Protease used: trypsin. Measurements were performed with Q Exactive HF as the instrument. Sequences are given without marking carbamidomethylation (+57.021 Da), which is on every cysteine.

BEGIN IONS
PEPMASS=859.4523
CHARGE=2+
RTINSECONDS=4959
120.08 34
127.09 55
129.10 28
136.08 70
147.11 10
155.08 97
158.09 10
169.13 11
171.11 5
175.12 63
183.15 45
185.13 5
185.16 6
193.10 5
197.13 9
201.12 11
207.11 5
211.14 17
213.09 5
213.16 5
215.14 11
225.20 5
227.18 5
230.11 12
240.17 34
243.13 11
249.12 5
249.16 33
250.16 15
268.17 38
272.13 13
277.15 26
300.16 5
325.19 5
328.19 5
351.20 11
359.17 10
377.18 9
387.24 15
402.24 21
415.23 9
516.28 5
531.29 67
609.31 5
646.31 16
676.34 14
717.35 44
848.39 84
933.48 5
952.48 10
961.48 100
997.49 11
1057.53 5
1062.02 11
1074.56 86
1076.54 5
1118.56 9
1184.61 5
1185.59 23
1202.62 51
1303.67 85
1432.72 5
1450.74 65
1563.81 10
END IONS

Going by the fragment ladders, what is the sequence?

Neutral precursor mass: 1716.890 Da, from m/z 859.4523 at charge 2+.

y series, read from the C-terminus, beginning at water plus a proton (19.018):
y1 175.12: +156.10 = R
y3 402.24: +227.12 = a gap that could be A + R, or L/I + N, or Q + V
y4 531.29: +129.05 = E
y 717.35: +186.06 = a gap that could be W, or A + D, or E + G
y 848.39: +131.04 = M
y 961.48: +113.09 = L/I
y 1074.56: +113.08 = L/I
y 1202.62: +128.06 = Q
y 1303.67: +101.05 = T
y 1450.74: +147.07 = F
y 1563.81: +113.07 = L/I
Intact peptide (MH+) less the final y ion: 154.09 = a gap that could be G + P

b series from the N-terminal end, starting value H+ (1.007):
b2 155.08: +154.07 = a gap that could be G + P
b3 268.17: +113.09 = L/I
b4 415.23: +147.06 = F
b5 516.28: +101.05 = T

So far the sequence reads (154.07 Da)LFTQLLM(186.06 Da)E(227.12 Da)R, with masses in place of the unread parts. Any L could be I.

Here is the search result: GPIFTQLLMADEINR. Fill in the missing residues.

- GP: calculated 154.074, observed 154.07
- AD: calculated 186.064, observed 186.06
- IN: calculated 227.127, observed 227.12
Peptide mass: 1716.887 Da (calculated).

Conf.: 0.99
Peak identities:
- 120.08: immonium F
- 127.09: a2
- 155.08: b2
- 158.09: y1-NH3
- 175.12: y1
- 183.15: int. PI-CO
- 211.14: int. PI
- 215.14: int. EI-CO
- 227.18: int. LL
- 230.11: int. TQ
- 240.17: a3
- 243.13: int. EI
- 249.12: int. FT
- 250.16: b3-H2O
- 268.17: b3
- 272.13: y2-NH3
- 359.17: int. FTQ-H2O
- 377.18: int. FTQ
- 387.24: a4
- 402.24: y3
- 415.23: b4
- 516.28: b5
- 531.29: y4
- 717.35: y6
- 848.39: y7
- 961.48: y8
- 1057.53: y9-NH3
- 1074.56: y9
- 1184.61: y10-H2O
- 1185.59: y10-NH3
- 1202.62: y10
- 1303.67: y11
- 1432.72: y12-H2O
- 1450.74: y12
- 1563.81: y13